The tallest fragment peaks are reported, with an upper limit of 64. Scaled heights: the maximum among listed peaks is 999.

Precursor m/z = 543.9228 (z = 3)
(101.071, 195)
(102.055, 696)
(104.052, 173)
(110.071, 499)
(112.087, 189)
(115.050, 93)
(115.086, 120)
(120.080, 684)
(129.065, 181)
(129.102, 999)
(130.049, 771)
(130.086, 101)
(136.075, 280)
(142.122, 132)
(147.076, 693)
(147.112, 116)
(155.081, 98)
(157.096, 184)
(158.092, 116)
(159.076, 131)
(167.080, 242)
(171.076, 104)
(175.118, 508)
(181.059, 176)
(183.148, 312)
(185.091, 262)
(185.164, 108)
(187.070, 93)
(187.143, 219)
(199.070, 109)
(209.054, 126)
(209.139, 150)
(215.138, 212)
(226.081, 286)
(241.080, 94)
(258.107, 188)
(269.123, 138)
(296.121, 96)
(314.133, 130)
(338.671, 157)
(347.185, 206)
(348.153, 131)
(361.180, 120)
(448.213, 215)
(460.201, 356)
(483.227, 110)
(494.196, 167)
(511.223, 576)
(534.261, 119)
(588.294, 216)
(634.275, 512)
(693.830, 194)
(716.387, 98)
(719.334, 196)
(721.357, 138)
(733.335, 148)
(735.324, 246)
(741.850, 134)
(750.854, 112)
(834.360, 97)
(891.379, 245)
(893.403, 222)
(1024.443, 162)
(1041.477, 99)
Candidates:
1. ENERPIGDMKPSEQ	0.99
Modifications: none
Formula: C66H108N20O26S
Monoisotopic mass: 1628.7464 Da
Precursor mass error: +0.1 ppm
Matched intensity: 44%
Bond coverage: 8 of 13
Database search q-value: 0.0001
Peak annotations:
| m/z | ion |
|---|---|
| 147.076 | y1 |
| 460.201 | y4 |
| 588.294 | y5 |
| 719.334 | y6 |
| 834.360 | y7 |
| 891.379 | y8 |
| 693.830 | y12 2+ |
| 750.854 | y13 2+ |
| 129.065 | y1-H2O |
| 130.049 | y1-NH3 |
| 258.107 | y2-H2O |
| 741.850 | y13-H2O 2+ |
| 226.081 | b2-H2O |
| 511.223 | b4-H2O |
| 721.357 | b6-H2O |
| 361.180 | b6-H2O 2+ |
| 893.403 | b8-H2O |
| 1024.443 | b9-H2O |
| 733.335 | b13-H2O 2+ |
| 102.055 | a1 |
| 296.121 | int. PSE-H2O |
| 314.133 | int. PSE |
| 101.071 | imm. Q |
| 104.052 | imm. M |
| 112.087 | imm. R-NH3 |

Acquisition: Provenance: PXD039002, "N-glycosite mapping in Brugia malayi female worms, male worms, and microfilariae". Source organism: Brugia malayi. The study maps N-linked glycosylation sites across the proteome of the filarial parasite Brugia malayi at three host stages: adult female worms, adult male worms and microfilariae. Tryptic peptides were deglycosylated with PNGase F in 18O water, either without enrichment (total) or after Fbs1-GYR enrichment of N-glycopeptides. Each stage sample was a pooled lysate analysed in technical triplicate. Sample details: material: whole worms; time: adult male; treatment: PNGase F deglycosylation in 18O water; extract: total tryptic peptides (no enrichment). Digest: trypsin. Acquisition was done on Q Exactive.